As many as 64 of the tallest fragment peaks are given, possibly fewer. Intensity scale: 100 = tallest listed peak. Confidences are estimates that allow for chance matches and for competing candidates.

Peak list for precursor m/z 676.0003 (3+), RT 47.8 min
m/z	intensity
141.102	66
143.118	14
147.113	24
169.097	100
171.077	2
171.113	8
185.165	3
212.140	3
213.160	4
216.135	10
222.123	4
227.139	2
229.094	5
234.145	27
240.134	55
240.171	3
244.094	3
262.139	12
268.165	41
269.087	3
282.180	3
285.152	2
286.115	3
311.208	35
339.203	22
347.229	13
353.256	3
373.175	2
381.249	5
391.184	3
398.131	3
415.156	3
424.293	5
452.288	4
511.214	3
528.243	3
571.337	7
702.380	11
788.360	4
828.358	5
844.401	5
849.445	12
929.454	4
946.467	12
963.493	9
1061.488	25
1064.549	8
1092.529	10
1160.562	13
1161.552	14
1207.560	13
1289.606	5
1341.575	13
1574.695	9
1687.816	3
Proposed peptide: APAVLGNNEVDEH(cam)FELSK - uncertain, 45%; APAVLGNNEVDEHFE(cam)LSK - outside chance, 15%; APAVLGNNEVDE(cam)HFELSK - outside chance, 15%
The fragments leave the site open.
What each peak is, taking the likeliest candidate: a2 at 141.102; int. AV-CO at 143.118; y1 at 147.113; b2 at 169.097; int. AV at 171.113; int. VL-CO at 185.165; a3 at 212.140; int. VL at 213.160; y2-H2O at 216.135; b3-H2O at 222.123; int. NN at 229.094; y2 at 234.145; b3 at 240.134; int. NE at 244.094; int. PAV at 268.165; int. GNN at 286.115; a4 at 311.208; b4 at 339.203; y3 at 347.229; int. PAVL at 381.249; int. GNNE at 415.156; a5 at 424.293; b5 at 452.288; y14^2 at 844.401; y16^2 at 929.454; y7 at 946.467; y8 at 1061.488; y9 at 1160.562; y10 at 1289.606; y13 at 1574.695

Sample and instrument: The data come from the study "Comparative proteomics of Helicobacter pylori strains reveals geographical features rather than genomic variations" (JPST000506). Recorded for this sample: organism: Helicobacter pylori. Proteins were digested with trypsin.